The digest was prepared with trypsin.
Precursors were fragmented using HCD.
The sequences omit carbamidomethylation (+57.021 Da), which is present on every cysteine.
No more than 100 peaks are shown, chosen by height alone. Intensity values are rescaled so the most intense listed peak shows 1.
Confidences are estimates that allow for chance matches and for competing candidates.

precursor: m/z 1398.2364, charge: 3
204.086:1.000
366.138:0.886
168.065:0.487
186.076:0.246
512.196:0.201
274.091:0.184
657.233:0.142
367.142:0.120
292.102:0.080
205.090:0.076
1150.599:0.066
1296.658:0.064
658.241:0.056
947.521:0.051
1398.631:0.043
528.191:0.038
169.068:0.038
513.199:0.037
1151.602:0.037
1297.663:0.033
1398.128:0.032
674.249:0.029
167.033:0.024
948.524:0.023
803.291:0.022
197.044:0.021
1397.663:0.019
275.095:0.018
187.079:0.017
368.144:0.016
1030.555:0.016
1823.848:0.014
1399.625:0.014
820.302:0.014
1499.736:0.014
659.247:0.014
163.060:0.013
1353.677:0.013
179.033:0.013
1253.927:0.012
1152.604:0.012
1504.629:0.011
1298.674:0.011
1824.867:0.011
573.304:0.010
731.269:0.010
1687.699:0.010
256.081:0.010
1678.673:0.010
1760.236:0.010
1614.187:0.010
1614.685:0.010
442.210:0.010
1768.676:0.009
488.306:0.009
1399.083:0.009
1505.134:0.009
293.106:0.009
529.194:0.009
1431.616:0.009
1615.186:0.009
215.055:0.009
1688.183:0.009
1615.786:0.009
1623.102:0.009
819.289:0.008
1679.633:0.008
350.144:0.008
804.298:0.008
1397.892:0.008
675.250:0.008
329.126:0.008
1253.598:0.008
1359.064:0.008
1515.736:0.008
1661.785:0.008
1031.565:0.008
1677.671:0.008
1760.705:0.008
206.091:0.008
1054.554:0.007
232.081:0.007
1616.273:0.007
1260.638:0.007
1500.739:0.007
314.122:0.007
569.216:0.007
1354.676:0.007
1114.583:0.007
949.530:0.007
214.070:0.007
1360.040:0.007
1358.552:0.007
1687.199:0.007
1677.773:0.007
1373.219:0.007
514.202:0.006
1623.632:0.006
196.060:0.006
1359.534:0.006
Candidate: unassigned